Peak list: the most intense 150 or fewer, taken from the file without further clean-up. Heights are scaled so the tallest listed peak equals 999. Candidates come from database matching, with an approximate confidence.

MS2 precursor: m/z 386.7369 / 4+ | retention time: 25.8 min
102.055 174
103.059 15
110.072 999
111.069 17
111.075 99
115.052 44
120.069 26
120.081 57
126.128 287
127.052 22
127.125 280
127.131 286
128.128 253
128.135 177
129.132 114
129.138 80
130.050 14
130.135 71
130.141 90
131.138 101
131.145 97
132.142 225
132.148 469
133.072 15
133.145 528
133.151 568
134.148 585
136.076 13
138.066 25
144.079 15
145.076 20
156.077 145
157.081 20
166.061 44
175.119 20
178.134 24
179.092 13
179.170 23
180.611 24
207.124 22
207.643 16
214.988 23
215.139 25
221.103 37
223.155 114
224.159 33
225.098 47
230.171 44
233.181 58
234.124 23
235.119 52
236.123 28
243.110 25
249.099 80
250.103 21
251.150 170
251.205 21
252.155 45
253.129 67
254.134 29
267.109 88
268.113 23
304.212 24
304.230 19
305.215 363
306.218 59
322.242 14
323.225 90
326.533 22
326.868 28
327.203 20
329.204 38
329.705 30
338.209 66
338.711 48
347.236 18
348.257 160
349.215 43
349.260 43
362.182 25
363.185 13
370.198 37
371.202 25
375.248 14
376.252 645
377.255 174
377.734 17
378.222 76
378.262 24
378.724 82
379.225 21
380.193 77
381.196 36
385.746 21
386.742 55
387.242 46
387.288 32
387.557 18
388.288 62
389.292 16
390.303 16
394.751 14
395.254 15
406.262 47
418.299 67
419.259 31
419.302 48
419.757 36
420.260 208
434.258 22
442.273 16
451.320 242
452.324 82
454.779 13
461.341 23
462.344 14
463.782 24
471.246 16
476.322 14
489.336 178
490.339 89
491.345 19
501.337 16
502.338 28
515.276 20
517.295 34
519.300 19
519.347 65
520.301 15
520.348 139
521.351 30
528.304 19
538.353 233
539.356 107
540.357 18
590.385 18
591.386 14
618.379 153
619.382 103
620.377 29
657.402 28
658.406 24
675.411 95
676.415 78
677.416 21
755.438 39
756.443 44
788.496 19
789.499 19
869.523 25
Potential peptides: unknown
Precursor neutral mass: 1542.918 Da

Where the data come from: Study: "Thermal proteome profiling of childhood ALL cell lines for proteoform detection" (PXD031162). Organism(s): Homo sapiens. Thermal proteome profiling of 20 childhood B cell precursor acute lymphoblastic leukemia cell lines was used to detect functional proteoform groups from peptide melting curves and to link proteoform thermal stability to drug sensitivity. Each TMTpro 16-plex set combines eight heating temperatures (41–63 °C) of two cell lines and was deeply fractionated by HiRIEF before LC-MS/MS. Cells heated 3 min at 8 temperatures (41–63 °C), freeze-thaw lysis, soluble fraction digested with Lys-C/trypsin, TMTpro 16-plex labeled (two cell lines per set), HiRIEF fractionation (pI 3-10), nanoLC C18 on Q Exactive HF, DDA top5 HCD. Recorded for this sample: material: cells; health: childhood B cell precursor acute lymphoblastic leukemia; extract: soluble protein after heat treatment; fraction: 55. Cleaved with trypsin. Acquired on Q Exactive HF with HCD.